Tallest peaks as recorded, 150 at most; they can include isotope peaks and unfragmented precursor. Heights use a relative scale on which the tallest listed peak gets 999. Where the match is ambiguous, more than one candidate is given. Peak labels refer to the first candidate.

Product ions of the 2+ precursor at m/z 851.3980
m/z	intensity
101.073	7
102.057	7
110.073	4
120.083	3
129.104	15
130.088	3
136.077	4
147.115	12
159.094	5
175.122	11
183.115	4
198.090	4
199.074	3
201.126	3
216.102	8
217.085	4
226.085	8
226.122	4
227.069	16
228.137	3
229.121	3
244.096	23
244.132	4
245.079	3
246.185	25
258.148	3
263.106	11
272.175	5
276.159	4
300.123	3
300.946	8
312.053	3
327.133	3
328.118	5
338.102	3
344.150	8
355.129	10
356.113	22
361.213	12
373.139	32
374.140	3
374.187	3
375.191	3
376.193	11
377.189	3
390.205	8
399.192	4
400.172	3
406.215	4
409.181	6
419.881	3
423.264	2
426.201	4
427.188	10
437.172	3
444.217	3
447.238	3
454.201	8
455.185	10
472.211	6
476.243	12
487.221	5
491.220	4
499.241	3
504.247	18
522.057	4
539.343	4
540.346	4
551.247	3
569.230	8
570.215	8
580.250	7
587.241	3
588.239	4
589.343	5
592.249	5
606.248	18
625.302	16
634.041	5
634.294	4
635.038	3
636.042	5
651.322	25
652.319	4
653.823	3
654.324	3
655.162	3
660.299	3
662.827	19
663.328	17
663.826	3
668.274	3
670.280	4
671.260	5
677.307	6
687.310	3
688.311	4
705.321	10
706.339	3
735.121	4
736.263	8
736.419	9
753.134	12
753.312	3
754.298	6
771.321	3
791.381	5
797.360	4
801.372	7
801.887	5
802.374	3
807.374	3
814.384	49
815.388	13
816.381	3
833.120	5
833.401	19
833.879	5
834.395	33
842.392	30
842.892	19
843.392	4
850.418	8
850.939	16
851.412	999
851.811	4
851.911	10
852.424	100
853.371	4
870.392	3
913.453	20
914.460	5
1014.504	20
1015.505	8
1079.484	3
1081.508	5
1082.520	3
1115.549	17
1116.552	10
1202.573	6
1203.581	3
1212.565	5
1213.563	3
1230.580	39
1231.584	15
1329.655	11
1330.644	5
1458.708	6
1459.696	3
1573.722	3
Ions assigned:
m/z 147.115: y1
m/z 276.159: y2
m/z 390.205: y3
m/z 504.247: y4
m/z 651.322: y5
m/z 814.384: y6
m/z 913.453: y7
m/z 1014.504: y8
m/z 1115.549: y9
m/z 1230.580: y10
m/z 1329.655: y11
m/z 1458.708: y12
m/z 1573.722: y13
m/z 244.096: b2
m/z 373.139: b3
m/z 472.211: b4
m/z 587.241: b5
m/z 129.104: y1-H2O
m/z 130.088: y1-NH3
m/z 258.148: y2-H2O
m/z 487.221: y4-NH3
m/z 634.294: y5-NH3
m/z 797.360: y6-NH3
m/z 499.241: y8-NH3++
m/z 1212.565: y10-H2O
m/z 226.085: b2-H2O
m/z 227.069: b2-NH3
m/z 355.129: b3-H2O
m/z 356.113: b3-NH3
m/z 454.201: b4-H2O
m/z 455.185: b4-NH3
m/z 569.230: b5-H2O
m/z 570.215: b5-NH3
m/z 670.280: b6-H2O
m/z 671.260: b6-NH3
m/z 771.321: b7-H2O
m/z 870.392: b8-H2O
m/z 101.073: a1
m/z 216.102: a2
m/z 444.217: a4
m/z 842.392: prec-H2O++
m/z 183.115: internal TV-H2O
m/z 199.074: internal DT-H2O
m/z 201.126: internal TV
m/z 217.085: internal DT
m/z 229.121: internal EV
m/z 245.079: internal DE
m/z 344.150: internal DEV
m/z 102.057: imm E
m/z 120.083: imm F
m/z 136.077: imm Y
m/z 374.140: b3 iso1
m/z 815.388: y6 iso1
m/z 842.892: prec-H2O++ iso1
m/z 843.392: prec-H2O++ iso2
m/z 914.460: y7 iso1
m/z 1015.505: y8 iso1
m/z 1116.552: y9 iso1
m/z 1213.563: y10-H2O iso1
m/z 1231.584: y10 iso1
Best candidate: QDEVDTTVYFNNEK
Certainty: 0.99
Mods: none
Calculated mass: 1700.7530 Da
Cleavages seen: 13 of 13
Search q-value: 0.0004
Species: Carnobacterium divergens

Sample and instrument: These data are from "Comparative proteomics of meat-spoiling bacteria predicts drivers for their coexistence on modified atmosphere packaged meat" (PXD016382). Sample details: material: bacterial cells; medium: meat simulation medium; time: exponential growth phase. Proteins were cut into peptides with trypsin. MS2 spectra: HCD, acquired on Q Exactive HF-X.